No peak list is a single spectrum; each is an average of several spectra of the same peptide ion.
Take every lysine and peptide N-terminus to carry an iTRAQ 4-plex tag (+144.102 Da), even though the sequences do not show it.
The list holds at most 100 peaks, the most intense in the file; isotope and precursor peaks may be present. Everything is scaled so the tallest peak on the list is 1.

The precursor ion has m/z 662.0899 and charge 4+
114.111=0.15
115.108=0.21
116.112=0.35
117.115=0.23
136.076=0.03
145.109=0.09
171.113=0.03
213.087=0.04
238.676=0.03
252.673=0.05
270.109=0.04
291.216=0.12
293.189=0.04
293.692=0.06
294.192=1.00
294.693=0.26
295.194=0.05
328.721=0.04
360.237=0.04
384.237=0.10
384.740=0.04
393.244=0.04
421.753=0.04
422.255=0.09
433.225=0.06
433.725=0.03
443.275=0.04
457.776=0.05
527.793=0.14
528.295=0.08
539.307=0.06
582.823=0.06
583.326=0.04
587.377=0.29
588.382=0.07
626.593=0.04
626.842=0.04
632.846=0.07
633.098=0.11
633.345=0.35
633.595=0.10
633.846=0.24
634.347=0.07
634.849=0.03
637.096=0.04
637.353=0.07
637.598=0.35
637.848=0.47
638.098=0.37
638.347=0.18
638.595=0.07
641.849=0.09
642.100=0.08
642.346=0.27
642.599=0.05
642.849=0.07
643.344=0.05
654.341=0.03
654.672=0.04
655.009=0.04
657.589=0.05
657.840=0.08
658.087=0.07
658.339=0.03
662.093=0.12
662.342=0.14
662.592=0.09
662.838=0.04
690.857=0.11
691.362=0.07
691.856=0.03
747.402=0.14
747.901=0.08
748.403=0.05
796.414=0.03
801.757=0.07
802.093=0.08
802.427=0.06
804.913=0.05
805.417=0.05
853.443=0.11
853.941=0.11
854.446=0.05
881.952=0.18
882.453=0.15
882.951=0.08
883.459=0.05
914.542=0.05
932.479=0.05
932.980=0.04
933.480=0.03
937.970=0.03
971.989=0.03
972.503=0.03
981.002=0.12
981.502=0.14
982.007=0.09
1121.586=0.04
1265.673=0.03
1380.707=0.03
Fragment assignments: y1 +K 291.216; y2 +M 422.255; y4 +GY 642.346; y5 +K 914.542; y5^2+ 457.776; y6^2+ +Y 539.307; y7^2+ +S 582.823; y10^2+ +LDT 747.402; y11^2+ +D 804.913; y12^2+ +P 853.443; y13^2+ +G 881.952; y14^2+ +T 932.479; y15^2+ +P 981.002; y15^3+ 654.341; b2^2+ +SK 252.673; y15-H2O^2+ 971.989; y15-NH3^2+ 972.503; b3-H3PO4 587.377; b3-H3PO4^2+ 294.192; b5-H3PO4^2+ 393.244; b5-H2O^2+ 433.225; b6-H3PO4^2+ 421.753; b8-H3PO4^2+ 527.793; b10-H3PO4^2+ 641.849; precursor-H3PO4^4+ 637.598; precursor-H2O^4+ 657.589; precursor-NH3^4+ 657.840; precursor^4+ 662.093; precursor^3+ 882.453; int PD 213.087; int GPD 270.109; immonium Y 136.076; whole tag 145.109; reporter ion 114.111; reporter ion 115.108; reporter ion 116.112; reporter ion 117.115; b3-H3PO4^2+ iso1 294.693; b3-H3PO4^2+ iso2 295.194; b5-H2O^2+ iso1 433.725; b8-H3PO4^2+ iso1 528.295; y7^2+ iso1 583.326; b3-H3PO4 iso1 588.382; precursor-H3PO4^4+ iso1 637.848; precursor-H3PO4^4+ iso2 638.098; precursor-H3PO4^4+ iso3 638.347; y4 iso1 643.344; y15^3+ iso1 654.672; y15^3+ iso2 655.009; precursor-NH3^4+ iso1 658.087; precursor-NH3^4+ iso2 658.339; precursor^4+ iso1 662.342; precursor^4+ iso2 662.592; precursor^4+ iso3 662.838; y10^2+ iso1 747.901; y10^2+ iso2 748.403; y11^2+ iso1 805.417; y12^2+ iso1 853.941; y12^2+ iso2 854.446; y14^2+ iso1 932.980; y14^2+ iso2 933.480; y15^2+ iso1 981.502; y15^2+ iso2 982.007
Interpretation: SKT(+79.97)PTGPDLDTSYKGYMK (98%)
Mods: phosphorylation on T3
Molecular formula: C103[13C]12H186N25[15N]4O37PS
Share of listed intensity explained: 75%
Bonds covered: 13 of 17
Order not shown by the fragments: S1-K2, L9-T11, G15-Y16

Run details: Biological source: Mus musculus. Fragmentation was done with HCD.